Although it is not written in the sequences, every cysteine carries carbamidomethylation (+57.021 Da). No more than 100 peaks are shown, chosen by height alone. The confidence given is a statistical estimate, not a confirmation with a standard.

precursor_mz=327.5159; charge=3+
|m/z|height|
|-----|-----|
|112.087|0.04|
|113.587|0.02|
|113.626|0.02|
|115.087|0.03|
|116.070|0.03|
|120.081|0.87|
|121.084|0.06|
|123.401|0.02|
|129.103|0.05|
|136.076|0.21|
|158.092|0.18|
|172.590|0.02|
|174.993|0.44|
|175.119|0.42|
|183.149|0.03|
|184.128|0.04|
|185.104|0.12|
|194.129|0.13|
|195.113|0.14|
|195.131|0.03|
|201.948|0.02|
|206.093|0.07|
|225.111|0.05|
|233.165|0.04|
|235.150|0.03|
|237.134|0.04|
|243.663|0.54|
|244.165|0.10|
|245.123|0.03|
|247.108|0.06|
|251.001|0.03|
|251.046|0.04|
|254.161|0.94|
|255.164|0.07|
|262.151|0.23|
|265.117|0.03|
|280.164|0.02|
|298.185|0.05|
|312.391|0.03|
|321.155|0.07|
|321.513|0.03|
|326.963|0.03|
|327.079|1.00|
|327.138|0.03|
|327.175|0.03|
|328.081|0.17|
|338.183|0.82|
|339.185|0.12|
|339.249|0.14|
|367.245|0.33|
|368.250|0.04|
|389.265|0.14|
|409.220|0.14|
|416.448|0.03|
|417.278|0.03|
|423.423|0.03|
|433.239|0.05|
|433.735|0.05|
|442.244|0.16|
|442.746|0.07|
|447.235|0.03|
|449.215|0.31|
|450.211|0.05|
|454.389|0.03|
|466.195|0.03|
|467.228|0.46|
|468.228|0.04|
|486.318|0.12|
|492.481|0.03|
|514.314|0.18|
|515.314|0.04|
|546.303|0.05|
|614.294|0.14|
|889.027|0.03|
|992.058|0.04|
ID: PRLFEYR (0.99)
Calculated mass: 979.5240 Da
Matched intensity: 59%
Organism: Homo sapiens
Measured neutral mass: 979.526 Da
Order taken from the database: none
Fragment assignments: y(1) (175.119), y(2) (338.183), y(3) (467.228), y(4) (614.294), y(6)^2+ (442.244), b(2) (254.161), b(3) (367.245), b(3)^2+ (184.128), b(4) (514.314), y(1)-17 (158.092), y(2)-17 (321.155), y(3)-18 (449.215), y(3)-18^2+ (225.111), y(6)-18^2+ (433.239), y(6)-17^2+ (433.735), b(2)-17 (237.134), a(3) (339.249), a(4) (486.318), precursor-18^3+ (321.513), RLFE internal (546.303), imm(R-17) (112.087), imm(F) (120.081), imm(Y) (136.076), imm(F) M+1 (121.084), b(2) M+1 (255.164), y(2) M+1 (339.185), b(3) M+1 (368.250), y(6)^2+ M+1 (442.746), y(3) M+1 (468.228), b(4) M+1 (515.314)

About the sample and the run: Source species: Homo sapiens. Fragmentation by HCD.